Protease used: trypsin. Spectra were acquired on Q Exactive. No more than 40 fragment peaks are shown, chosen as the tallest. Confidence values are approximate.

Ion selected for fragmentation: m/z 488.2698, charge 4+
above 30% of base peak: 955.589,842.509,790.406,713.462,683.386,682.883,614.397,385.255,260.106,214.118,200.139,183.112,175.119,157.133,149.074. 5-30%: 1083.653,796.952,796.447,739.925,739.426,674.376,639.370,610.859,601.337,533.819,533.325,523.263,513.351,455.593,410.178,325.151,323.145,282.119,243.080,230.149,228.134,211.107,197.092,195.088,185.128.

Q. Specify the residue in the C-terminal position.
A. R = arginine.

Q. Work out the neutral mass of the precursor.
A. 1949.050 Da, the result of (m/z minus 1.00728) times 4.

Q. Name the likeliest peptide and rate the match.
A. MQVNISGHQLEVTKPLR [0.99]

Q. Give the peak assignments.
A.
175.119: y1
385.255: y3
513.351: y4
614.397: y5
713.462: y6
842.509: y7
955.589: y8
1083.653: y9
610.859: y10 2+
639.370: y11 2+
682.883: y12 2+
455.593: y12 3+
739.426: y13 2+
796.447: y14 2+
260.106: b2
533.325: y9-H2O 2+
533.819: y9-NH3 2+
674.376: y12-NH3 2+
243.080: b2-NH3
195.088: GH internal
200.139: QV-CO internal
214.118: VN internal
228.134: QV internal
230.149: TK internal
282.119: SGH internal
323.145: GHQ internal
410.178: SGHQ internal
683.386: y12 2+ iso1
739.925: y13 2+ iso1
796.952: y14 2+ iso1

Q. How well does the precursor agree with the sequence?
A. The calculated m/z comes out at 488.2702, for an error of -0.8 ppm.

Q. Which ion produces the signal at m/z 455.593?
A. The ion observed at m/z 455.593 is y12 3+. It represents the last 12 residues (SGHQLEVTKPLR), charge 3+.